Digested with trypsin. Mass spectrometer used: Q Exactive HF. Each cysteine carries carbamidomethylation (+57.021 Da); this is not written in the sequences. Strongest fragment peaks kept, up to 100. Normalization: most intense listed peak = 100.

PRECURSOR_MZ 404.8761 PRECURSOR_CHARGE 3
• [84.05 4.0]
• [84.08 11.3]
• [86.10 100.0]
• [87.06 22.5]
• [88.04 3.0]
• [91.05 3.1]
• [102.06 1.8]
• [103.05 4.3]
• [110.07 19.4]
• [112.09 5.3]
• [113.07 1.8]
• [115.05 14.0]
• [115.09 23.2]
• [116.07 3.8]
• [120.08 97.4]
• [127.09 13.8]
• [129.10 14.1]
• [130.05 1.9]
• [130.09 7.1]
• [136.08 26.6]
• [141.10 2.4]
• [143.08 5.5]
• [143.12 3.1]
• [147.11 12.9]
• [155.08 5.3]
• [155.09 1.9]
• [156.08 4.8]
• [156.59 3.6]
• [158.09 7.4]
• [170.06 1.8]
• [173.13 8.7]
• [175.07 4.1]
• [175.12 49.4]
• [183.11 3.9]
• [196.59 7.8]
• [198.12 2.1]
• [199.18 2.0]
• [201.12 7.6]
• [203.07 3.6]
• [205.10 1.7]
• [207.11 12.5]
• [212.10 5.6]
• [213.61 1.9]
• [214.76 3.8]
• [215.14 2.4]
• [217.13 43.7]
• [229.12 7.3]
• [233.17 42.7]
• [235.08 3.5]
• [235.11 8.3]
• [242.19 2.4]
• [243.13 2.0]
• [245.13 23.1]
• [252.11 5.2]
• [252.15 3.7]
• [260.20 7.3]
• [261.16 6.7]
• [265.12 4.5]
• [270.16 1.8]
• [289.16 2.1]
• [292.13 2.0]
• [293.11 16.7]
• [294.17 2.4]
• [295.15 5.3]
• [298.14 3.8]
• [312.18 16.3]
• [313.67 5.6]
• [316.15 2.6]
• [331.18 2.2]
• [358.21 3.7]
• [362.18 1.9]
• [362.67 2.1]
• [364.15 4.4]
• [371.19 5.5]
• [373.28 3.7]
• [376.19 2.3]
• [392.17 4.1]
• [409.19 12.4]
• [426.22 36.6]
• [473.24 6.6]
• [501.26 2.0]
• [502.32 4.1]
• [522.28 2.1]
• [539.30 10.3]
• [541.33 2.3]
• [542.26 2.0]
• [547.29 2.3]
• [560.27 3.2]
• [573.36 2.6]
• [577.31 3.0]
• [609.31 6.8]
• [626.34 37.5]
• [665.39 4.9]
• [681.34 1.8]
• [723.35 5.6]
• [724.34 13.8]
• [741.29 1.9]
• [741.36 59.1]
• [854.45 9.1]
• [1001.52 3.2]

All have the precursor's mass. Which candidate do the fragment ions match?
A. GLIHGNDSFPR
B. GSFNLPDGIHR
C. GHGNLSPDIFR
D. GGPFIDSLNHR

D.

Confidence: 99%
Ion assignments:
ion	m/z
immonium L/I	86.10
immonium F	120.08
y6	741.36
y1	175.12
internal PF-CO	217.13
internal FI-CO	233.17
y5	626.34
y3	426.22
internal PF	245.13
a2	87.06
immonium H	110.07
y2	312.18
b2	115.05
internal GP-CO	127.09
y6-NH3	724.34
y3-NH3	409.19
y4	539.30
y7	854.45
internal SL-CO	173.13
internal SL	201.12
y1-NH3	158.09
internal ID	229.12
y5-NH3	609.31
internal FI	261.16
internal PFID	473.24
y6-H2O	723.35
y5^2+	313.67
b3	212.10
y6^2+	371.19
y2-NH3	295.15
internal GP	155.08
immonium R-NH3	112.09
internal NH	252.11
internal DS-CO	175.07
internal SL-H2O	183.11
internal IDS-H2O	298.14
internal PFI	358.21
y2^2+	156.59
internal DS	203.07
internal PFIDS	560.27
y8	1001.52
immonium D	88.04
internal IDS	316.15
y2-H2O	294.17
internal FID	376.19
y4-NH3	522.28
y6-NH3^2+	362.67
y8^2+	501.26
y6-H2O^2+	362.18
y3^2+	213.61
y4^2+	270.16
y3-NH3^2+	205.10